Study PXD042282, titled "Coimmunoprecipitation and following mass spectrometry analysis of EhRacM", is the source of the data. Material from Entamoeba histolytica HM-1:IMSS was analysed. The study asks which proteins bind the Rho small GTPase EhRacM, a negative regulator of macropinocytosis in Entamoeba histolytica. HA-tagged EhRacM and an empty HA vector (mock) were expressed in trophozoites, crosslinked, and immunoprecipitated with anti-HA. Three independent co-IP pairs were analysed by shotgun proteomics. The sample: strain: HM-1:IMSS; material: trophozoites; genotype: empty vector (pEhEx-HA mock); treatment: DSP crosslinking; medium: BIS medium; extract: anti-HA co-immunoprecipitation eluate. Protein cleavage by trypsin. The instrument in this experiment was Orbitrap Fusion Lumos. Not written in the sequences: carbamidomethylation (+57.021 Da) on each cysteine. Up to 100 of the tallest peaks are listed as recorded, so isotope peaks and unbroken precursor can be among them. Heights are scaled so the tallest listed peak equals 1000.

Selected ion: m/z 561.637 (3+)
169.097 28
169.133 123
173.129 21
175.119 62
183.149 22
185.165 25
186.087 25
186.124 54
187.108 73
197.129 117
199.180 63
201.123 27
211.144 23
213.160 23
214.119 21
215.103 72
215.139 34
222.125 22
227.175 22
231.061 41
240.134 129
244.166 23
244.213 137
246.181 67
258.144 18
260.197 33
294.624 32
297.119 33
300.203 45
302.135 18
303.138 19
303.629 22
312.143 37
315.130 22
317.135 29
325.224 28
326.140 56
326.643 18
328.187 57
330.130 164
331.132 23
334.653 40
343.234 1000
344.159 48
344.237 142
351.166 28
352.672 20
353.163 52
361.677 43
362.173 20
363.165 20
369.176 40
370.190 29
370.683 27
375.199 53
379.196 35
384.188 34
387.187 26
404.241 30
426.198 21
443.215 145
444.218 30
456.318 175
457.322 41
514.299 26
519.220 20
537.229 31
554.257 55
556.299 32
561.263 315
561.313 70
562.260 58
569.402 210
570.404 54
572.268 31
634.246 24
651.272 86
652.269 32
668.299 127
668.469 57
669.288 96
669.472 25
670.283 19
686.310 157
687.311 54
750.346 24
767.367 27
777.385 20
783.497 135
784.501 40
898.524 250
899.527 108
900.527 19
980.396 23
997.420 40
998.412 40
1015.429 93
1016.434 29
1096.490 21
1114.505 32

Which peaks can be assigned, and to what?
246.181  y2
343.234  y3
456.318  y4
569.402  y5
668.469  y6
783.497  y7
898.524  y8
258.144  b2
387.187  b3
572.268  b5
686.310  b6
1015.429  b9
1114.505  b10
325.224  y3-H2O
240.134  b2-H2O
369.176  b3-H2O
426.198  b4-H2O
554.257  b5-H2O
668.299  b6-H2O
669.288  b6-NH3
334.653  b6-H2O++
767.367  b7-H2O
384.188  b7-H2O++
997.420  b9-H2O
998.412  b9-NH3
1096.490  b10-H2O
169.133  int PV-CO
183.149  int IP-CO
185.165  int VL-CO
186.087  int GQ
186.124  int NV-CO
187.108  int VD-CO
197.129  int PV
199.180  int LI-CO
211.144  int IP
213.160  int VL
214.119  int NV
215.103  int VD
227.175  int LI
231.061  int DD
297.119  int EGQ-H2O
315.130  int EGQ
328.187  int DVL
330.130  int VDD
443.215  int DDVL
331.132  int VDD isotope
344.237  y3 isotope
444.218  int DDVL isotope
457.322  y4 isotope
570.404  y5 isotope
669.472  y6 isotope
687.311  b6 isotope
784.501  y7 isotope
899.527  y8 isotope
900.527  y8 2nd isotope
1016.434  b9 isotope

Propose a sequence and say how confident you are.
1. EKEGQNVDDVLIPVK 0.99